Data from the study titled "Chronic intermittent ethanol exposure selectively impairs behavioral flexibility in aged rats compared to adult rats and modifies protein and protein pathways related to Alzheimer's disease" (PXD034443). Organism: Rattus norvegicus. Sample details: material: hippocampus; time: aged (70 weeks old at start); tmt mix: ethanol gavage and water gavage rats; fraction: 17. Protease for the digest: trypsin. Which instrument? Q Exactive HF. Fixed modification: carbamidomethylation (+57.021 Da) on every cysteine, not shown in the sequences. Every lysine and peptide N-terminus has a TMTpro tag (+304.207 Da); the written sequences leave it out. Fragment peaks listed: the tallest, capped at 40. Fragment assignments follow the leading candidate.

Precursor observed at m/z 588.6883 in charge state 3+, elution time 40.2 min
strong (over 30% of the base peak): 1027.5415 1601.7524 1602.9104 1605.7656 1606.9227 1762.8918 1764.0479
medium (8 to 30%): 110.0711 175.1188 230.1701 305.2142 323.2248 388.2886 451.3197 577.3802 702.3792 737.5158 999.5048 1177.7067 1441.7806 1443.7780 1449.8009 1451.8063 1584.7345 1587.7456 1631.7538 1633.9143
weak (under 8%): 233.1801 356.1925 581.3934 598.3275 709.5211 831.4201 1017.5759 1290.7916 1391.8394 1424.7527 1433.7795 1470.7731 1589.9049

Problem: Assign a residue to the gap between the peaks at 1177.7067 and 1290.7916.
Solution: A difference of 113.0849 is observed; it matches leucine or isoleucine (L/I), residue mass 113.0841.

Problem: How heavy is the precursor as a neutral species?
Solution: 1763.043 Da, found by subtracting 1.00728 from the m/z and multiplying the difference by 3.

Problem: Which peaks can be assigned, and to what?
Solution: y1 175.1188 | y6 702.3792 | y7 831.4201 | y9 1027.5415 | b1 737.5158 | b5 1177.7067 | b6 1290.7916 | b7 1391.8394 | y3-17 356.1925 | a1 709.5211 | precursor 1764.0479 | whole tag 305.2142

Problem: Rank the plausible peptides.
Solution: KPVEDITPTR
How sure: 99%
Other contenders: none close

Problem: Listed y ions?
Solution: y1, y6, y7 and y9.